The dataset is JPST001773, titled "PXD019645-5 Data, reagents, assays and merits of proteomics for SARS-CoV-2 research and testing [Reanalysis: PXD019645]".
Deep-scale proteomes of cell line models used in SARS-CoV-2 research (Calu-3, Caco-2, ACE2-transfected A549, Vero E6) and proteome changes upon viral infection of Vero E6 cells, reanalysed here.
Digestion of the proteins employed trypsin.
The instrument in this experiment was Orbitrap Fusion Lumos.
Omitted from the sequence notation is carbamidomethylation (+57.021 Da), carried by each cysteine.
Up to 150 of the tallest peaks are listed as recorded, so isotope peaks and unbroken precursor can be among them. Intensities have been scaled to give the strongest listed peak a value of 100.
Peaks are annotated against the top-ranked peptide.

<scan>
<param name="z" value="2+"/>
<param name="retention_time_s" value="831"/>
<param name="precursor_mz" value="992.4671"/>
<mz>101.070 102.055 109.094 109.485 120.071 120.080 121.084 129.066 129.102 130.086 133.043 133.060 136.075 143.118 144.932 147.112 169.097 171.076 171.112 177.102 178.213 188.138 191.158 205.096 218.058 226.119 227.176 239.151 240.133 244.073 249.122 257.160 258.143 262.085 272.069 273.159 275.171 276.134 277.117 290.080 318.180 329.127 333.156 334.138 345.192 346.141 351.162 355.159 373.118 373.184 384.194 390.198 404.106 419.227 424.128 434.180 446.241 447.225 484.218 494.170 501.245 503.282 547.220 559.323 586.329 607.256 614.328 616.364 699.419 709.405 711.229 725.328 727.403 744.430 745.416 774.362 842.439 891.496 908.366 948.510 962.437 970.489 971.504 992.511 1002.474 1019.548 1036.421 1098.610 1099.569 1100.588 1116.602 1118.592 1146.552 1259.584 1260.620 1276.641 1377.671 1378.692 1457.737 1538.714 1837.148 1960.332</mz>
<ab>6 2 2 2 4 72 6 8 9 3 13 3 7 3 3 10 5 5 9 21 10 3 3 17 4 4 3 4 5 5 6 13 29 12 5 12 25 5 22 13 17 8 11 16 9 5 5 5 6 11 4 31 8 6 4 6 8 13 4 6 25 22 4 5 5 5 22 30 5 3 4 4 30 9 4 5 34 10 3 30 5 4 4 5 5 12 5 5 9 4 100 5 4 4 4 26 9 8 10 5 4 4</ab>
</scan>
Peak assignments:
147.112  y1 +K
275.171  y2 +Q
390.198  y3 +D
503.282  y4 +L
616.364  y5 +L
744.430  y6 +Q
891.496  y7 +F
948.510  y8 +G
1019.548  y9 +A
1116.602  y10 +P
1276.641  y11 +C
1377.671  y12 +T
171.112  b2 +IG
318.180  b3 +F
447.225  b4 +E
607.256  b5 +C
1036.421  b9
129.102  y1-H2O
130.086  y1-NH3
257.160  y2-H2O
258.143  y2-NH3
727.403  y6-NH3
1099.569  y10-NH3
143.118  a2
419.227  a4
129.066  internal AG
169.097  internal PA
177.102  internal GF-CO
205.096  internal GF
226.119  internal PAG
227.176  internal LL
244.073  internal CT-H2O
249.122  internal FE-CO
262.085  internal CT
272.069  internal EC-H2O
276.134  internal FQ
277.117  internal FE
290.080  internal EC
329.127  internal CPA
333.156  internal GFQ
334.138  internal GFE
373.184  internal PAGF
446.241  internal GFQL
494.170  internal GFEC
501.245  internal PAGFQ
614.328  internal PAGFQL
101.070  imm. Q
102.055  imm. E
120.080  imm. F
133.043  imm. C(cam)
121.084  imm. F iso1
Putative IDs:
1. IGFECTCPAGFQLLDQK (99%)
Bonds covered: 15 of 16
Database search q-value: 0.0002
Observed mass: 1982.920 Da